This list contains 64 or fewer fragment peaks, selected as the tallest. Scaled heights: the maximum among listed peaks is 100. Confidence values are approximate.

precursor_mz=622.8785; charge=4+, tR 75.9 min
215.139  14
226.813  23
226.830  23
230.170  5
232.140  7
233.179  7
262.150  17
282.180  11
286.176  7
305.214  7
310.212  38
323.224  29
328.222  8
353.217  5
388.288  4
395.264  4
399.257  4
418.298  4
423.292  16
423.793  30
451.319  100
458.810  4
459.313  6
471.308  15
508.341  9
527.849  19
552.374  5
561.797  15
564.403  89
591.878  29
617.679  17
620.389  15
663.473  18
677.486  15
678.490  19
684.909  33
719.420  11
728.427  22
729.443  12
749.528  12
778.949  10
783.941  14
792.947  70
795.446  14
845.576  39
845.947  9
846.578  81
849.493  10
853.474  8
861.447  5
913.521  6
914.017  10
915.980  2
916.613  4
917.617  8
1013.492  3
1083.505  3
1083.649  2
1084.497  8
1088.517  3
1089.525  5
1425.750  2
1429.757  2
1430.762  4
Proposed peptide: (tmtpro)-K(tmtpro)GFLQGESEIQVLK(tmtpro)
Match probability: 0.99
Close rivals: none
Mods: a TMTpro tag on the N-terminus, a TMTpro tag on K1 and a TMTpro tag on K14
Theoretical neutral mass: 2487.4882 Da
Error: -1.3 ppm
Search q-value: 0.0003
Source protein: ABC-type transporter, ATP-binding protein (Bd0341, Q6MQW2)
Measured neutral mass: 2487.485 Da
Peak labels: 451.319 (y_1); 564.403 (y_2); 663.473 (y_3); 471.308 (b_3++); 527.849 (b_4++); 591.878 (b_5++); 620.389 (b_6++); 684.909 (b_7++); 728.427 (b_8++); 792.947 (b_9++); 849.493 (b_10++); 913.521 (b_11++); 719.420 (b_8-H2O++); 783.941 (b_9-H2O++); 305.214 (cleaved tag); 914.017 (b_11++ isotope)

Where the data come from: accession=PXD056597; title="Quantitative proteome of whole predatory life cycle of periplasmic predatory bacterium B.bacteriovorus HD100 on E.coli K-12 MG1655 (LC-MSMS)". The specimen is from Bdellovibrio bacteriovorus HD100. Sample conditions: strain: HD100 and K-12 MG1655; material: cell pellet; genotype: wild type; medium: Ca/HEPES buffer. The peptides result from digestion with trypsin. Measurements were performed with Orbitrap Fusion Lumos as the instrument.